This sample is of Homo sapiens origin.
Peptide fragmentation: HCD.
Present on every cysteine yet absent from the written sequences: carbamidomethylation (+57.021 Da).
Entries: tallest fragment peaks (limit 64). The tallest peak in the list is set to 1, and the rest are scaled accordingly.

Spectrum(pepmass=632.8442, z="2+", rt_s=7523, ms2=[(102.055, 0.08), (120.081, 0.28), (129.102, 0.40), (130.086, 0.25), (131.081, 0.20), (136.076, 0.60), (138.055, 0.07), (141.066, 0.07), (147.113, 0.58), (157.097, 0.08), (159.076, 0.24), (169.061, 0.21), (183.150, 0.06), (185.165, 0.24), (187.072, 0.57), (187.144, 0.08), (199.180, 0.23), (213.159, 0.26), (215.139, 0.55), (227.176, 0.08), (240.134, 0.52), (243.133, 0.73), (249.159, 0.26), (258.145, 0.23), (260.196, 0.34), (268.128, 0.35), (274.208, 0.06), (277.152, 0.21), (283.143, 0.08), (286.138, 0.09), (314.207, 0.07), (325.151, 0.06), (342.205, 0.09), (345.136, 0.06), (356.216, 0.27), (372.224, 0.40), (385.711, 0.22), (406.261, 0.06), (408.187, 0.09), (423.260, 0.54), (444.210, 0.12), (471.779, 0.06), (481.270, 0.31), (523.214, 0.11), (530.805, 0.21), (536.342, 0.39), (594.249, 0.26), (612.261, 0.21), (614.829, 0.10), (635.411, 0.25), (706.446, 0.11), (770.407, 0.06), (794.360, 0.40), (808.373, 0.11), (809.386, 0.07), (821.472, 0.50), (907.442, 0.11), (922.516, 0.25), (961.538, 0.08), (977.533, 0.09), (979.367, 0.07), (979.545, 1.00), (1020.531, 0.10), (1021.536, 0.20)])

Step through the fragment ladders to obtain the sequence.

The precursor's neutral mass is 1263.674 Da, given m/z 632.8442 and charge 2+.

In the y series, reading runs from the C-terminus and begins at water plus a proton (19.018):
y1 147.113: +128.095 = K
y2 260.196: +113.083 = L/I
y3 423.260: +163.064 = Y
y4 536.342: +113.082 = L/I
y5 635.411: +99.069 = V
y6 706.446: +71.035 = A
y7 821.472: +115.026 = D
y8 922.516: +101.044 = T
y9 979.545: +57.029 = G
Remaining mass between the last y ion and MH+: 285.14 = a gap consistent with E + R, or V + W

b ladder as read from the N-terminus, with a proton (1.007) as the base:
b? 187.072: +186.065 = a gap consistent with W, or A + D, or E + G
b? 286.138: +99.066 = V
b? 444.210: +158.072 = a gap consistent with A + S, or G + T

From these steps alone: {186.065}VGTDAVLYLK. Read L as L or I.

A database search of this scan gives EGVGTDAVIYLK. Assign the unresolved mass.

- EG: calculated 186.064, observed 186.065
Peptide mass: 1263.671 Da (calculated).

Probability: 99%
Labelled peaks: a1 (102.055), y1-H2O (129.102), y1-NH3 (130.086), immonium Y (136.076), y1 (147.113), internal-GV (157.097), a2 (159.076), b2-H2O (169.061), internal-VI-CO (185.165), b2 (187.072), internal-VI (213.159), internal-IY-CO (249.159), a3 (258.145), y2 (260.196), b3-H2O (268.128), internal-IY (277.152), b3 (286.138), b4-H2O (325.151), y3 (423.260), b5 (444.210), y9-H2O^2+ (481.270), y10-H2O^2+ (530.805), y4 (536.342), b7-H2O (612.261), y5 (635.411), y6 (706.446), y7 (821.472), y8 (922.516), y9-H2O (961.538), y9 (979.545)